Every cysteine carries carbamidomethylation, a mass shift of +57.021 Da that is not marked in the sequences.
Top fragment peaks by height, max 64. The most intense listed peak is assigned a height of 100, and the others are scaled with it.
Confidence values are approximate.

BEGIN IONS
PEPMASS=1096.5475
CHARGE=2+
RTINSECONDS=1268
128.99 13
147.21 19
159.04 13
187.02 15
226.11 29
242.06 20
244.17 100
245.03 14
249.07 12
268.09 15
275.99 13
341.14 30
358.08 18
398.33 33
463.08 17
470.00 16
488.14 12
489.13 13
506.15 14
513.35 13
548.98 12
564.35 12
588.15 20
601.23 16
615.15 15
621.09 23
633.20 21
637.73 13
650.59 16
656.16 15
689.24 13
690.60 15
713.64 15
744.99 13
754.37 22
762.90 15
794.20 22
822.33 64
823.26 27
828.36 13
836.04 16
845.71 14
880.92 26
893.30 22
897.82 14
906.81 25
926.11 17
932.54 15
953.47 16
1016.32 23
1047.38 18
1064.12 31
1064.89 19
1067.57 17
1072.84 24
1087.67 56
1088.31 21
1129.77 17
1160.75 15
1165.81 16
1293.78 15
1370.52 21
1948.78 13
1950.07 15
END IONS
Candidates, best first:
1. VSVLNGDHPGPVQCVQFNPK [near certain, 99%]
PTMs: only the fixed ones
Molecular formula: C96H150N28O29S
Calculated mass: 2191.0844 Da
Precursor error: -1.8 ppm
Backbone bonds with an ion: 8 of 19
Stretches of unproven order: V1-S2, V3-N5, G6-D7, P9-V15, Q16-F17
Explained peaks:
y1-H2O 128.99
y1 147.21
a2 159.04
b2 187.02
y2-H2O 226.11
y2 244.17
b3-H2O 268.09
y3-NH3 341.14
y3 358.08
y4-NH3 488.14
b5 513.35
y5-H2O 615.15
y5 633.20
y13^2 754.37
a8 794.20
b8 822.33
b8 isotope 823.26
precursor-H2O^2 1087.67
y12 1370.52
b18 1948.78

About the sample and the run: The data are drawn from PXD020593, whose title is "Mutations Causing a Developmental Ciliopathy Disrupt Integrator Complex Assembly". Species listed for the study: Drosophila melanogaster and Homo sapiens. Proteins were cut into peptides with trypsin. These spectra were measured on Orbitrap Fusion. Low-resolution MS/MS; allow 0.5 m/z on fragment masses.